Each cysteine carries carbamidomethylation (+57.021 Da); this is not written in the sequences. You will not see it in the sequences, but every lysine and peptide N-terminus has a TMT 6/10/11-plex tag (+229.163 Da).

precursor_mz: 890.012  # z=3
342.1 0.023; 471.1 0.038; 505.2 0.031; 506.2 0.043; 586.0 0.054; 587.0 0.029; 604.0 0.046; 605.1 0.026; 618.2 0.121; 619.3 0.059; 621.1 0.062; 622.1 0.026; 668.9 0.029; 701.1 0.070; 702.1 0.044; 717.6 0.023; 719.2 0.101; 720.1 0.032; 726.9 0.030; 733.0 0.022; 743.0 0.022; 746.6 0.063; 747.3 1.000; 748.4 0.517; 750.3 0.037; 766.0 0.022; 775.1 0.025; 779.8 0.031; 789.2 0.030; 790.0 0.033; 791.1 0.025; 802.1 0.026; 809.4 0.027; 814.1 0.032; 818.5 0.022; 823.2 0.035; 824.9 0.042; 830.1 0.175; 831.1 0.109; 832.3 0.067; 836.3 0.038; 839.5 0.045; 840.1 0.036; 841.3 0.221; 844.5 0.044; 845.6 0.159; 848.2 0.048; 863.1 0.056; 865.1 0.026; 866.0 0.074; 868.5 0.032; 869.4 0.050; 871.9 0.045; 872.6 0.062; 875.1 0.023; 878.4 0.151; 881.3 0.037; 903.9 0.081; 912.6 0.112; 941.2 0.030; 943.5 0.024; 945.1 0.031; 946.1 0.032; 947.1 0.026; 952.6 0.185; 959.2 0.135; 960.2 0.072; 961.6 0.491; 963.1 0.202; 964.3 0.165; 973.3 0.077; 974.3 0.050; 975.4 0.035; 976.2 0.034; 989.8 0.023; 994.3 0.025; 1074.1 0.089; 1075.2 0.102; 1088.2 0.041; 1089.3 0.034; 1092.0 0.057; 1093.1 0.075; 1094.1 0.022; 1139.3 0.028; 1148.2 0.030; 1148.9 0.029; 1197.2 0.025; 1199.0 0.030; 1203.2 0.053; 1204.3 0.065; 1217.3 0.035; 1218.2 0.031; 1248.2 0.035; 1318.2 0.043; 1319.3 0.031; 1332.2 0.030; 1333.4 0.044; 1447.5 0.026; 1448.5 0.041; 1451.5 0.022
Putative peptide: SSTLEPEDEDDEEDEDTM[+15.9949]T[+79.9663]R
Match confidence: 55%
Other candidates: SSTLEPEDEDDEEDEDT[+79.9663]M[+15.9949]TR (45%)
Localization is not certain.
Observed mass: 2667.014 Da
Peak labels for the first candidate: 604.0 = y4, 719.2 = y5, 963.1 = y7, 1451.5 = y11, 961.6 = y15^2+, 505.2 = b3, 618.2 = b4, 747.3 = b5, 973.3 = b7, 1447.5 = b11, 506.2 = y4-H3PO4, 621.1 = y5-H3PO4, 750.3 = y6-H3PO4, 830.1 = y6-H2O, 994.3 = y8-H3PO4, 1075.2 = y8-NH3, 903.9 = y14-H2O^2+, 912.6 = y14^2+ or y15-H3PO4^2+, 952.6 = y15-H2O^2+ or y15-NH3^2+, 619.3 = b4 M+1, 622.1 = y5-H3PO4 M+1, 720.1 = y5 M+1, 748.4 = b5 M+1, 831.1 = y6-H2O M+1, 974.3 = b7 M+1

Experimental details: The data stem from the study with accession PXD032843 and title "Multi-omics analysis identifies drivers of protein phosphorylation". This sample is of Mus musculus origin. Sample details: strain: Collaborative Cross strains (mixed in multiplex); material: liver; treatment: fasted 6 hours; extract: Fe-NTA phosphopeptide enrichment; multiplexed samples: male and female mice of 58 Collaborative Cross strains plus pooled reference. The peptides come from proteins digested with trypsin. The technique used to fragment the peptides was CID. Fragment m/z values are accurate only to about 0.5.